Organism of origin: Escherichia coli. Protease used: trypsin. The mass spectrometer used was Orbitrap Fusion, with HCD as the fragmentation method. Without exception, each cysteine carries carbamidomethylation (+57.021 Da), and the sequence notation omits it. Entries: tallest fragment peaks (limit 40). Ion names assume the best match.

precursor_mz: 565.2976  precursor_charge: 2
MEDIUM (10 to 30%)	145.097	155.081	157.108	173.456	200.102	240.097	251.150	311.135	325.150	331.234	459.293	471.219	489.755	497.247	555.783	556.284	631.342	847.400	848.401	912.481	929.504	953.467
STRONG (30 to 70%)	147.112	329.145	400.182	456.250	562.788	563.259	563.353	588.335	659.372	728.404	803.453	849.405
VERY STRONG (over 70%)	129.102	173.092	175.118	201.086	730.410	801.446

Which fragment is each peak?
147.112 y_1 +K; 331.234 y_3 +AL; 459.293 y_4 +Q; 588.335 y_5 +E; 659.372 y_6 +A; 730.410 y_7 +A; 801.446 y_8 +A; 929.504 y_9 +Q; 201.086 b_2 +AE; 329.145 b_3 +Q; 400.182 b_4 +A; 471.219 b_5 +A; 129.102 y_1-18; 912.481 y_9-17; 456.250 y_9-18^2; 311.135 b_3-18; 173.092 a_2; 556.284 precursor-18^2; 200.102 internal QA

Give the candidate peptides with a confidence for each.
AEQAAAEQALK
Estimated confidence: 99%

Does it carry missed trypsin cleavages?
No missed cleavages.

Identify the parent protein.
Ribonuclease 3 (rnc, P0A7Y2), residues 211 to 221.

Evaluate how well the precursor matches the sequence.
By calculation the m/z is 565.2960, which means an error of +2.8 ppm.